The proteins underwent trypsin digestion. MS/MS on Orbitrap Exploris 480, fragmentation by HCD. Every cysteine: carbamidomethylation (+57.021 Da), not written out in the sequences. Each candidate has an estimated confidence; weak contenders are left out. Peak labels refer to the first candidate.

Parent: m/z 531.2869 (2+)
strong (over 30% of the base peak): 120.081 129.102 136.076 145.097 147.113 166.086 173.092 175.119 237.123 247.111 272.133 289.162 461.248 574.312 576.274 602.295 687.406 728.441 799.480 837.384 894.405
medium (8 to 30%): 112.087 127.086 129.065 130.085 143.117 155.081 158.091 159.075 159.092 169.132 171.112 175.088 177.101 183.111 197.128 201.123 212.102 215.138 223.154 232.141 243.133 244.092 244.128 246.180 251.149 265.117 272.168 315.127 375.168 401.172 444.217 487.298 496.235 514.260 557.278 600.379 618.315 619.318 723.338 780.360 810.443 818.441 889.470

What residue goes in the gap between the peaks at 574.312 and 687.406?
The two peaks differ by 113.094; this matches leucine or isoleucine (L/I), residue mass 113.084.

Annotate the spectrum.
147.113 = y1 +K; 574.312 = y5; 687.406 = y6 +L; 818.441 = y7 +M; 889.470 = y8 +A; 173.092 = b2 +TA; 244.128 = b3 +A; 375.168 = b4 +M; 129.102 = y1-H2O; 130.085 = y1-NH3; 155.081 = b2-H2O; 145.097 = a2; 315.127 = ADQ internal

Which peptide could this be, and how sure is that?
TAAMLADQLK
Probability correct: 0.99

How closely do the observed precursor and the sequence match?
We calculate m/z 531.2866, so the error is +0.5 ppm.

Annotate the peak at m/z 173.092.
m/z 173.092 = b2; the first 2 residues (TA), charge 1+.

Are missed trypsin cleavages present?
Zero missed sites.

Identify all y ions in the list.
y1, y5, y6, y7 and y8.